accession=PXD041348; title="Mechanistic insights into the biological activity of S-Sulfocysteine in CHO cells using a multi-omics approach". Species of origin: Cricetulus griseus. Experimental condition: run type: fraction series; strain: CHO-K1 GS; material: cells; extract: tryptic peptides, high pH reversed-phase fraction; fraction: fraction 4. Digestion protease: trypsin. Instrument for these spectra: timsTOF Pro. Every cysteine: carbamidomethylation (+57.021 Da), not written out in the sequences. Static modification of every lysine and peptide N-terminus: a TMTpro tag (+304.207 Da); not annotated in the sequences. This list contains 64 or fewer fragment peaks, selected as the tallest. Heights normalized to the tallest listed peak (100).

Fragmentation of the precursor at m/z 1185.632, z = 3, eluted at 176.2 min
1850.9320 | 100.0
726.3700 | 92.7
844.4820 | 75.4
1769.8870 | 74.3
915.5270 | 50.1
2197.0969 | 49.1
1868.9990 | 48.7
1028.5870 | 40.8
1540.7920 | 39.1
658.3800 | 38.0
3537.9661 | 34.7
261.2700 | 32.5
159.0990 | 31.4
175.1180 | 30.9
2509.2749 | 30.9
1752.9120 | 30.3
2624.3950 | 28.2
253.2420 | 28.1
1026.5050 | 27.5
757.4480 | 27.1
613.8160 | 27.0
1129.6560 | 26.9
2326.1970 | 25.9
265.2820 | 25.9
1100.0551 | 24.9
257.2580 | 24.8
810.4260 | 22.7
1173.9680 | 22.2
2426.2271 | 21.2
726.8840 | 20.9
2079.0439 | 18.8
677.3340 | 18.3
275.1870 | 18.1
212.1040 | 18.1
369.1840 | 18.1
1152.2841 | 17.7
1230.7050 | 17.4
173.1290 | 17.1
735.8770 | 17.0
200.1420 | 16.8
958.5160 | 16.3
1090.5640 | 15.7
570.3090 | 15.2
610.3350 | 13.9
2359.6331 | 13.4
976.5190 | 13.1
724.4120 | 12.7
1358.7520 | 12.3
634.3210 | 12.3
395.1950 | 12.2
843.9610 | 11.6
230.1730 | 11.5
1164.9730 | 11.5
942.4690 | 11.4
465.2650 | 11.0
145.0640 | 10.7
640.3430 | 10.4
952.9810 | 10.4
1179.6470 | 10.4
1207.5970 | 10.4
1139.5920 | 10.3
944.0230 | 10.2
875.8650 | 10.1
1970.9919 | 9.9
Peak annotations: 175.1180 is y_1 +R, 658.3800 is y_5, 757.4480 is y_6 +V, 844.4820 is y_7 +S, 915.5270 is y_8 +A, 1028.5870 is y_9 +L, 1129.6560 is y_10 +T, 1230.7050 is y_11 +T, 1358.7520 is y_12 +Q, 843.9610 is y_15 2+ +TQV, 944.0230 is y_17 2+ +TV, 810.4260 is b_5, 1026.5050 is b_7 +SE, 1139.5920 is b_8 +L, 1540.7920 is b_13, 1769.8870 is b_15 +QT, 2197.0969 is b_19, 2426.2271 is b_21 +QT, 1868.9990 is y_17-H2O, 1850.9320 is b_16-H2O, 2509.2749 is b_22-H2O, 1179.6470 is prec-H2O 3+
Best match: M[Oxidation]ASSLSELSGSVAQTVTQVQTTLASVQELLR [0.99]
Modifications: oxidation on M1
Formula: C144[13C]7H261N39[15N]2O54S
Calculated mass: 3553.8834 Da
Bonds covered: 16 of 30
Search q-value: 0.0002
Neutral mass: 3553.874 Da
Order not fixed by the main ion series: M1-L5, S6-E7, S9-A13, T17-V19, Q27-L30